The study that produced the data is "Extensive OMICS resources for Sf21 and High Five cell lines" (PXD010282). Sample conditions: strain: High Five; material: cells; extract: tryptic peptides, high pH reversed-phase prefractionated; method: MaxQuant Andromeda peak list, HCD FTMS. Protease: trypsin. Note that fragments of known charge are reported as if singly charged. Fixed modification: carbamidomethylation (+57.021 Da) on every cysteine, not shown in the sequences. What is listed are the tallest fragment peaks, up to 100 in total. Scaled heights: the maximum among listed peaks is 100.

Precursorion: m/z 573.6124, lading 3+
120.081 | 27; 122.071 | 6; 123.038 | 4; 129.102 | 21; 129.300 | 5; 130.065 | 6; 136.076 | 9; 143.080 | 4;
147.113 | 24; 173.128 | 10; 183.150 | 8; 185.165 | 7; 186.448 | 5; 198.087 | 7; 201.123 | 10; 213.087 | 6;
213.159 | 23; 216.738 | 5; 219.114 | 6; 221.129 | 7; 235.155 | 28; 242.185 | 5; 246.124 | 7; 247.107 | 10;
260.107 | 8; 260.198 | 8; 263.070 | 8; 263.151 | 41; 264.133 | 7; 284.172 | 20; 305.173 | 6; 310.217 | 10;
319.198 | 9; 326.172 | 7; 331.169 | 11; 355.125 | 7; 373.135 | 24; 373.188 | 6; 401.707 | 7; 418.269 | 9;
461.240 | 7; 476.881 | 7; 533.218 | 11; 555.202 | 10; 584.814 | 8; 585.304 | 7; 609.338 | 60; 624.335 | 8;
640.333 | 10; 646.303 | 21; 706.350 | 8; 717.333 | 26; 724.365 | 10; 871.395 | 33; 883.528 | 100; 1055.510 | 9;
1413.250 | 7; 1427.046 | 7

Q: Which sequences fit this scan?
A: QYMQLAIM[Oxidation]DPLDHK
Estimated probability: 99%
Other contenders: n/a

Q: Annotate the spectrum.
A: y1-H2O at 129.10, immonium Y at 136.08, y1 at 147.11, a2 at 264.13, y2 at 284.17, y5^2 at 305.17, int. DPL at 326.17, b4-H2O at 533.22, y10^2 at 584.81, y5 at 609.34, y11-NH3^2 at 640.33, b5-H2O at 646.30, y6-H2O at 706.35, b6-H2O at 717.33, y6 at 724.37, y7 at 871.40, y9 at 1055.51

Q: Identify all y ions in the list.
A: y1, y2, y5, y6, y7, y9 and y10.

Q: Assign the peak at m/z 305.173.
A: The peak at m/z 305.173 is assigned to y5^2, which represents the last 5 residues (PLDHK), charge 2+.